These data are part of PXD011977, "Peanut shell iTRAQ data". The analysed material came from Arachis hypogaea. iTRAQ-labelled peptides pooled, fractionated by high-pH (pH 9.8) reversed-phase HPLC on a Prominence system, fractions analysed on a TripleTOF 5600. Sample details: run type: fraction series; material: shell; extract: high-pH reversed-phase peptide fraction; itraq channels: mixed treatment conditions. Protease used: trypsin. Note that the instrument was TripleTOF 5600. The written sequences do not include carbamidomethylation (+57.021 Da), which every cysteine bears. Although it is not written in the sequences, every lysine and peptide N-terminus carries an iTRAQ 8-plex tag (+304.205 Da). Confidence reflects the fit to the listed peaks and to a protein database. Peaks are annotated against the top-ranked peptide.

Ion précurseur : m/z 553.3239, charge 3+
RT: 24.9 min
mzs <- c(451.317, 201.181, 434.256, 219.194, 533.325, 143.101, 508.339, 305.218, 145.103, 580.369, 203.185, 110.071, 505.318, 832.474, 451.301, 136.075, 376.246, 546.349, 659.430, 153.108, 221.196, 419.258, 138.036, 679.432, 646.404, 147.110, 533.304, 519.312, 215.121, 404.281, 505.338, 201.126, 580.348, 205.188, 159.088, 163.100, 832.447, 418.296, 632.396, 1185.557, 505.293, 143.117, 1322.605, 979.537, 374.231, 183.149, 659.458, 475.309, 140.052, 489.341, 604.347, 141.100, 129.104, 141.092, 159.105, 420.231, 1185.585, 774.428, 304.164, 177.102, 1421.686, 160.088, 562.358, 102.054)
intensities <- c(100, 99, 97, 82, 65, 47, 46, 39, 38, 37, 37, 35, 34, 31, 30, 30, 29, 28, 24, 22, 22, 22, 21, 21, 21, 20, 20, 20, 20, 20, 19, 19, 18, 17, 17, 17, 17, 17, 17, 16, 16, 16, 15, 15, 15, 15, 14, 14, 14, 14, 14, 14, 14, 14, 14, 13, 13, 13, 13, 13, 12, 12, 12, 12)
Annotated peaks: 451.317 y1; 580.369 y2; 679.432 y3; 434.256 b1; 533.325 b2; 646.404 b3; 832.474 b5; 979.537 b6; 562.358 y2-H2O; 604.347 y8-NH3++; 505.338 a2; 304.164 int GFV; 102.054 immonium E
Suggested sequence: EVIEGFVEK
Match confidence: 99%
Close rivals: -
Modifications: only the fixed ones
Elemental formula: C62[13C]14H124N16[15N]2O22
Theoretical neutral mass: 1656.9548 Da
Cleavages seen: 7 of 8
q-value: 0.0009
Order not fixed by the main ion series: E4-G5